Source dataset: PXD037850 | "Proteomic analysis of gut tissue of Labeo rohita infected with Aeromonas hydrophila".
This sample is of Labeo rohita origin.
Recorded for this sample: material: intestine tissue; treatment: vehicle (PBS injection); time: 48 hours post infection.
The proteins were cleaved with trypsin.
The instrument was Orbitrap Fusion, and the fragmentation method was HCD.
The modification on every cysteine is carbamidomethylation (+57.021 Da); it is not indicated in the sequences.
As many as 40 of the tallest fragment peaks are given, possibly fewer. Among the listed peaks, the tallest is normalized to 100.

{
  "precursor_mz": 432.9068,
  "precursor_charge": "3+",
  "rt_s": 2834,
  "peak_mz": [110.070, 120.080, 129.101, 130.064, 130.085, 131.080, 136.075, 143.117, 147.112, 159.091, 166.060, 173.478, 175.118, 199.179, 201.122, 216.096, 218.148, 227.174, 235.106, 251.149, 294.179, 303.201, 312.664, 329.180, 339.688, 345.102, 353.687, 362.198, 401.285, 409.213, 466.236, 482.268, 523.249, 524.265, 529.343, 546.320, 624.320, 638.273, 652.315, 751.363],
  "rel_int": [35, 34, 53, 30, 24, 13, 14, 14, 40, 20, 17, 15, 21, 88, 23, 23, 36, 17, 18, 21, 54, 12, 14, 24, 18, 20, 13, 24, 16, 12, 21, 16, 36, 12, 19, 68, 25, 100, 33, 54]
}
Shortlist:
1. GTLHGWVLSQAK: 0.99
Mods: none | Formula: C59H93N17O16 | Monoisotopic mass: 1295.6986 Da | Error: -0.0 ppm | Protein's organism: Labeo rohita | Residues the ladder does not order: G1-H4, L8-Q10
Ion assignments:
- imm. H, 110.070
- y_1-H2O, 129.101
- y_1-NH3, 130.085
- a_2, 131.080
- y_1, 147.112
- imm. W, 159.091
- y_2-NH3, 201.122
- y_2, 218.148
- y_3-NH3, 329.180
- b_4, 409.213
- b_5, 466.236
- y_5, 546.320
- a_6, 624.320
- b_6, 652.315